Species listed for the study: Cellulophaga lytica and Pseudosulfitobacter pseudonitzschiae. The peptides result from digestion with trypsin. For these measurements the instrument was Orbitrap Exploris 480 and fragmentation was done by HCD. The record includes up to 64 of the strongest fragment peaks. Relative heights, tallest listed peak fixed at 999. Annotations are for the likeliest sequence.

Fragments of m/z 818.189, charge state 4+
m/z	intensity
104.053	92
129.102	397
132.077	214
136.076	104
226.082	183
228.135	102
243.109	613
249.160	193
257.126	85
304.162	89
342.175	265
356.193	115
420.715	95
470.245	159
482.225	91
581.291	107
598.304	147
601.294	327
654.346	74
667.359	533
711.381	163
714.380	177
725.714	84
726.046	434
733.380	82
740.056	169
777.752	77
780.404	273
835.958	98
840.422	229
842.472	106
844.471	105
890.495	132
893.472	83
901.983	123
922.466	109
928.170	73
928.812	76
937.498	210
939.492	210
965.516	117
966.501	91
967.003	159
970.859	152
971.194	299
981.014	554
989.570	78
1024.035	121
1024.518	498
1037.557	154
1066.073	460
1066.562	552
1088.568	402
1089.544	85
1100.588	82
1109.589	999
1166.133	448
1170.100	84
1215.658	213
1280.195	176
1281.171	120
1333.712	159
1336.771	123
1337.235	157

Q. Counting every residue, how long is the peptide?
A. Residue count: 30.

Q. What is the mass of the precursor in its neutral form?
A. 3268.727 Da, obtained as 4 × (m/z − 1.00728).

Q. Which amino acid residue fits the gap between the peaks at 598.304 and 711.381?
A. The two peaks differ by 113.077; this matches leucine or isoleucine (L/I), residue mass 113.084.

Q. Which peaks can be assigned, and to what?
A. y_8 890.50, y_9 +V 989.57, y_15^2+ 844.47, y_16^2+ +D 901.98, y_17^2+ +A 937.50, y_18^2+ +S 981.01, y_18^3+ 654.35, y_19^2+ +L 1037.56, y_20^2+ +G 1066.07, y_21^2+ +S 1109.59, y_21^3+ 740.06, y_22^2+ +I 1166.13, y_22^3+ 777.75, y_23^2+ +V 1215.66, y_24^2+ +E 1280.20, b_2 +NQ 243.11, b_3 +V 342.18, b_4 +Q 470.25, b_5 +Q 598.30, b_6 +L 711.38, b_7 +E 840.42, b_8 +V 939.49, y_1-H2O 129.10, y_15-NH3^2+ 835.96, y_16-NH3^2+ 893.47, y_21-H2O^2+ 1100.59, b_2-NH3 226.08, b_8-NH3 922.47, int. QV 228.14, int. QQ 257.13, int. QVQ 356.19

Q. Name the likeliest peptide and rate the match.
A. NQVQQLEVISGLSADEAKEQLVNSLKETAK, 99%

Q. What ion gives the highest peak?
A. The peak at m/z 1109.589 belongs to y_21^2+, i.e. the last 21 residues (SGLSADEAKEQLVNSLKETAK), charge 2+.

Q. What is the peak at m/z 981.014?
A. It is y_18^2+ at m/z 981.014: the last 18 residues (SADEAKEQLVNSLKETAK), charge 2+.

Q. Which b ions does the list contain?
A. b2, b3, b4, b5, b6, b7 and b8.

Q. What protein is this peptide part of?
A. Ribonuclease Y (rny, F0RFB2, Cellulophaga lytica), residues 140 to 169.